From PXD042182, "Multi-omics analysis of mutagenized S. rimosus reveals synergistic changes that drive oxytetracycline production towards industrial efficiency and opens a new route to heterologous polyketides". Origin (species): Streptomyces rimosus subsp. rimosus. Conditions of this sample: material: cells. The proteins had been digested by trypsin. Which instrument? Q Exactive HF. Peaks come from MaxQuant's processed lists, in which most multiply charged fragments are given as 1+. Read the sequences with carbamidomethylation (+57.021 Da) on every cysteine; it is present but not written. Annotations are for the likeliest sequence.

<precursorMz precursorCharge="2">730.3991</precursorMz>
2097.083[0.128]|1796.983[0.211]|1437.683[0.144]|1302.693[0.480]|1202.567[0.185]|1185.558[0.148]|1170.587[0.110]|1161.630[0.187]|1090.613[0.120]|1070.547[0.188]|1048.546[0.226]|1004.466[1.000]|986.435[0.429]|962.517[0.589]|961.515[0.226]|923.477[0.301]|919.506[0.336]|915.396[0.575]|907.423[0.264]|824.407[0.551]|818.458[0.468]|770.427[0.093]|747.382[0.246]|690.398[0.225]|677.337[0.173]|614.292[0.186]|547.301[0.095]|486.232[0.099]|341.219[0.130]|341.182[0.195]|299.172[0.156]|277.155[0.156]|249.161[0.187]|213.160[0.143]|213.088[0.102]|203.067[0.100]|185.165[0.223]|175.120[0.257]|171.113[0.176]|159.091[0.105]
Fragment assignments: 171.113 = b2; 175.120 = y1; 299.172 = b3; 690.398 = y6; 818.458 = y8; 919.506 = y9; 1048.546 = y10; 1161.630 = y11
Match: VAQLETGAPLTFGR
Confidence: 99%
Elemental formula: C65H106N18O20
Calculated monoisotopic mass: 1458.7831 Da
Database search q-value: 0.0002
From protein: RDD family protein (SRIMR7_22075, A0ABY3Z5L6)
Taxon: Streptomyces rimosus
Neutral mass: 1458.784 Da